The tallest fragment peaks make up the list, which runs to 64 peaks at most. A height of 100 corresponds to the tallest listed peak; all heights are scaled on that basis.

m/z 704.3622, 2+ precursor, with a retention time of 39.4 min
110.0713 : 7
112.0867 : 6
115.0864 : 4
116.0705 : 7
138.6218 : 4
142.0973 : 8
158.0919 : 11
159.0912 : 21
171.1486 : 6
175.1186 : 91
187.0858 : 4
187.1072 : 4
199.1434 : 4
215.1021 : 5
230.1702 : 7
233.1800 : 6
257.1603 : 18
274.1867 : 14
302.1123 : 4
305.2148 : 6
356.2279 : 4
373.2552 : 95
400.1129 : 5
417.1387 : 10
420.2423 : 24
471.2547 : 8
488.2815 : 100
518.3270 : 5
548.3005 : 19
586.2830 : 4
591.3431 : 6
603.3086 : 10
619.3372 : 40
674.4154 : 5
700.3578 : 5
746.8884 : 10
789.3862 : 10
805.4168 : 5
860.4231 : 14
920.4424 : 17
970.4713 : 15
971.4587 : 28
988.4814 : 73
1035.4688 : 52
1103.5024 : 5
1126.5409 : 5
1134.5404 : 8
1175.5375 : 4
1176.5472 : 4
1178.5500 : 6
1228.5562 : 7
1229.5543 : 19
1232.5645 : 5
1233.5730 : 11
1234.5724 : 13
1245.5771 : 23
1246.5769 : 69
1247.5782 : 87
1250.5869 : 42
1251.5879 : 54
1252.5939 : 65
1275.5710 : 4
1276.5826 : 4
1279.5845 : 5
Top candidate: [TMTpro]-DQAWDDVVR
Conf.: 0.99
Runners-up: none
Modifications: a TMTpro tag on the N-terminus
Chemical formula: C55[13C]7H95N15[15N]2O20
Monoisotopic mass: 1406.7115 Da
Share of listed intensity explained: 59%
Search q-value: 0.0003
Taxon: Homo sapiens
Precursor neutral mass: 1406.710 Da
Order taken from the database: none
Assigned peaks: 112.0867 = immonium R-NH3; 158.0919 = y1-NH3; 159.0912 = immonium W; 171.1486 = internal-VV-CO; 175.1186 = y1; 187.1072 = internal-DV-CO; 199.1434 = internal-VV; 215.1021 = internal-DV; 257.1603 = y2-NH3; 274.1867 = y2; 302.1123 = internal-WD; 305.2148 = intact tag; 356.2279 = y3-NH3; 373.2552 = y3; 417.1387 = internal-WDD; 420.2423 = b1; 471.2547 = y4-NH3; 488.2815 = y4; 548.3005 = b2; 586.2830 = y5-NH3; 591.3431 = a3; 603.3086 = y5; 619.3372 = b3; 789.3862 = y6; 805.4168 = b4; 860.4231 = y7; 920.4424 = b5; 970.4713 = y8-H2O; 971.4587 = y8-NH3; 988.4814 = y8; 1035.4688 = b6; 1134.5404 = b7

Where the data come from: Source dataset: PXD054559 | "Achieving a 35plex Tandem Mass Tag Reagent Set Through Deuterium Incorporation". Organism(s): Homo sapiens. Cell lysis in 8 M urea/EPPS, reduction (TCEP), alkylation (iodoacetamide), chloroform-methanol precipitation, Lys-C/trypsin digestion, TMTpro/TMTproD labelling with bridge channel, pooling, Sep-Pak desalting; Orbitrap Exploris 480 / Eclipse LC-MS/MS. Recorded for this sample: material: cells. Cleavage enzyme: trypsin. Precursors were fragmented using HCD.